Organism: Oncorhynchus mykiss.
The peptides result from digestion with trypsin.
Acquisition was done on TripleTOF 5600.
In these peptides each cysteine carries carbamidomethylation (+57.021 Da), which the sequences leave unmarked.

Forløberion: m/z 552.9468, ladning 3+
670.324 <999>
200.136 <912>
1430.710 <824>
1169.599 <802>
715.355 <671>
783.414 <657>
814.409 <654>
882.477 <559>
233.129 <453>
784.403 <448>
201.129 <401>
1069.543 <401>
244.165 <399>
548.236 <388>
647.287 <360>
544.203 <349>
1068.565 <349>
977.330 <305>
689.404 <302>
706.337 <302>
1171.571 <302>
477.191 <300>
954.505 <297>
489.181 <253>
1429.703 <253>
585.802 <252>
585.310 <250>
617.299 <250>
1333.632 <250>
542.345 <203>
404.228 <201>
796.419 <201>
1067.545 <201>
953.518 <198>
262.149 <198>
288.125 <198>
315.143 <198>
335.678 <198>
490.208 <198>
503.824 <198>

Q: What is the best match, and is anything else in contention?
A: NLPYTDAVIHETQR
How sure: 0.99

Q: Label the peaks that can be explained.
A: y3 404.228 | y5 670.324 | y6 783.414 | y7 882.477 | y8 953.518 | y10 1169.599 | y10^2+ 585.310 | y12 1429.703 | y12^2+ 715.355 | a2 200.136 | PYTDA internal 548.236